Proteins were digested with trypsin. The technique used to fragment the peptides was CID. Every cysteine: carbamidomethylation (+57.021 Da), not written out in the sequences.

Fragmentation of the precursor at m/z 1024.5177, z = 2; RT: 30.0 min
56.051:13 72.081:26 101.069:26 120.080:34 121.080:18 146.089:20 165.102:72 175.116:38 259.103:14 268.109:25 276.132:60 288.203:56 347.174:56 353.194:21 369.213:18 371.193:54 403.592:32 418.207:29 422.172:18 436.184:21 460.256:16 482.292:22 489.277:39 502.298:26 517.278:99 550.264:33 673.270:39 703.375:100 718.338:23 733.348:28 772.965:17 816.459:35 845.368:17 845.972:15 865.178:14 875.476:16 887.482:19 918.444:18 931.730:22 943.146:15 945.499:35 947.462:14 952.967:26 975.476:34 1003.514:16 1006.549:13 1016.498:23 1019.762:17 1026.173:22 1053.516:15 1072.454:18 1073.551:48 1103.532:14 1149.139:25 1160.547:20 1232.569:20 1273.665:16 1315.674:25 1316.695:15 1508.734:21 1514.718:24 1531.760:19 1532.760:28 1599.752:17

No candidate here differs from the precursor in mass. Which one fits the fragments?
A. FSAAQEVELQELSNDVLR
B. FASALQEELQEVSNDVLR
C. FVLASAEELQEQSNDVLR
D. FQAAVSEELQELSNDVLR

D, peptide FQAAVSEELQELSNDVLR. b and y ions with a match: 12 for A, 4 for B, 4 for C and 17 for D.

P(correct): 0.99
Ions assigned: 72.081 is imm(V), 101.069 is imm(Q), 120.080 is imm(F), 175.116 is y1, 259.103 is b2-NH3, 276.132 is b2, 288.203 is y2, 347.174 is b3, 371.193 is internal-ELQ, 418.207 is b4, 502.298 is y4, 517.278 is b5, 703.375 is y6, 733.348 is b7, 816.459 is y7, 845.368 is b8-NH3, 945.499 is y8, 975.476 is b9, 1073.551 is y9, 1103.532 is b10, 1232.569 is b11, 1315.674 is y11, 1514.718 is y13-NH3, 1531.760 is y13, 1532.760 is y13 13C